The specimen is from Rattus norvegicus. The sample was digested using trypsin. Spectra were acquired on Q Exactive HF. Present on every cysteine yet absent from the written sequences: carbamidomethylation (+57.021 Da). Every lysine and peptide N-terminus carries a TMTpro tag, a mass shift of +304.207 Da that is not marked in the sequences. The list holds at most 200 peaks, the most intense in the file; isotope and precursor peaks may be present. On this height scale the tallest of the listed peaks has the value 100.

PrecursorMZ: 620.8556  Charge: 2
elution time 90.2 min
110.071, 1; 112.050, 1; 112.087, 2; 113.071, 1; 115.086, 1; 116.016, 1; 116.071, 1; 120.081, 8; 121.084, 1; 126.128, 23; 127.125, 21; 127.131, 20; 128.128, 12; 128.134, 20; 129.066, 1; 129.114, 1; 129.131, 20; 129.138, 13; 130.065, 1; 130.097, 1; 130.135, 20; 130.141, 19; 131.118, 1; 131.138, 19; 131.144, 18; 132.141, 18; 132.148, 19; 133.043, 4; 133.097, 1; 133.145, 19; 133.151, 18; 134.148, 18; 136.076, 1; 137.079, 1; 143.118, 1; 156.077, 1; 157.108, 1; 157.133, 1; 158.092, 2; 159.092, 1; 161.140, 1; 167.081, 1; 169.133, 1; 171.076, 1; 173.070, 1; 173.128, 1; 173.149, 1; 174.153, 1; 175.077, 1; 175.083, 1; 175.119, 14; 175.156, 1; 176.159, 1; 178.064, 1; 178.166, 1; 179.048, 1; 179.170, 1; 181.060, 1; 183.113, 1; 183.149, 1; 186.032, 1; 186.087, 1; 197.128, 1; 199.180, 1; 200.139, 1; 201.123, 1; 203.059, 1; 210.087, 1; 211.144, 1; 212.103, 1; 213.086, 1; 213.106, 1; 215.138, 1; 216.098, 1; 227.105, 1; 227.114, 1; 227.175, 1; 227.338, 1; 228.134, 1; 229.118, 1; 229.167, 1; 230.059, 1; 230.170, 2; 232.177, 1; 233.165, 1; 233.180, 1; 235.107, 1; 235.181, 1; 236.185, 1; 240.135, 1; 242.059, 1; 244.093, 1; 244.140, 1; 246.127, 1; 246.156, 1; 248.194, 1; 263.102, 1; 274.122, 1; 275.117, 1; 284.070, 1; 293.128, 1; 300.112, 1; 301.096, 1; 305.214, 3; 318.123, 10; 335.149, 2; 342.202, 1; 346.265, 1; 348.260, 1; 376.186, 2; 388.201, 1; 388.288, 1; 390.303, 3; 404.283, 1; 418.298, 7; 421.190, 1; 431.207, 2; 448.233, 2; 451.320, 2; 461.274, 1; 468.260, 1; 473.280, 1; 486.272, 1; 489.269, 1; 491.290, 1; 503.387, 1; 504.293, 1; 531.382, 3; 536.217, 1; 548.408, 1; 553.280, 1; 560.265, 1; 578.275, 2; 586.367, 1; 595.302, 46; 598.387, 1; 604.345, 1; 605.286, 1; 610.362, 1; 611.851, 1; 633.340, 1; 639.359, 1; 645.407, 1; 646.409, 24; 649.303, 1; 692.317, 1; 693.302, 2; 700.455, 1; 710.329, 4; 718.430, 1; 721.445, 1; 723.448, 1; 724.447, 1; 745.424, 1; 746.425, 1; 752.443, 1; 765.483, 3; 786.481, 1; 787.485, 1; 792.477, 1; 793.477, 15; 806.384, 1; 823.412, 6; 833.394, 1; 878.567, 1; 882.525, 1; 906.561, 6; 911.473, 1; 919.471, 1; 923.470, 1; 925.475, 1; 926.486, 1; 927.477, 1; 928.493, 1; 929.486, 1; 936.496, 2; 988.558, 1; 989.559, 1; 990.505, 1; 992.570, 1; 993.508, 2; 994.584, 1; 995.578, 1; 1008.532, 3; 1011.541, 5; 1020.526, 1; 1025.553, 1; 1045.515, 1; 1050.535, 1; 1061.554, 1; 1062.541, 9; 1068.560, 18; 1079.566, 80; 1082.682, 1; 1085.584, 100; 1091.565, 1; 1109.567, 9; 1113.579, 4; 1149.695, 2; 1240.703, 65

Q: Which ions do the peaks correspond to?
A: y1 +R at 175.119; y2 +C at 335.149; y3 +L at 448.233; y4 +F at 595.302; y5 +D at 710.329; y6 +L at 823.412; b1 +L at 418.298; b2 +L at 531.382; b3 +D at 646.409; b4 +F at 793.477; b5 +L at 906.561; y1-H2O at 157.108; y1-NH3 at 158.092; y2-NH3 at 318.123; y3-NH3 at 431.207; y4-NH3 at 578.275; y5-H2O at 692.317; y5-NH3 at 693.302; y6-NH3 at 806.384; a1 at 390.303; a2 at 503.387; a4 at 765.483; a5 at 878.567; precursor-H2O^2 at 611.851; precursor at 1240.703; LDF internal at 376.186; FLC internal at 421.190; LDFL internal at 489.269; DFLC internal at 536.217; imm(R-NH3) at 112.087; imm(F) at 120.081; imm(R) at 129.114; imm(C(cam)) at 133.043; cleaved tag at 305.214; reporter at 126.128; reporter at 127.125; reporter at 127.131; reporter at 128.128; reporter at 128.134; reporter at 129.131; reporter at 129.138; reporter at 130.135; reporter at 130.141; reporter at 131.138; reporter at 131.144; reporter at 132.141; reporter at 132.148; reporter at 133.145; reporter at 133.151; reporter at 134.148; imm(F) iso1 at 121.084

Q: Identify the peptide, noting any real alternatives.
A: LLDFLCR
ID confidence: 99%
Runners-up: none

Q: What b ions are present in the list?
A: b1, b2, b3, b4 and b5.

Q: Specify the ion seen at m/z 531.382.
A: The peak at m/z 531.382 is assigned to b2, which represents the first 2 residues (LL), charge 1+.

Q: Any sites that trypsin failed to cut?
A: Zero.

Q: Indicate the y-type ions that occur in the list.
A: y1, y2, y3, y4, y5 and y6.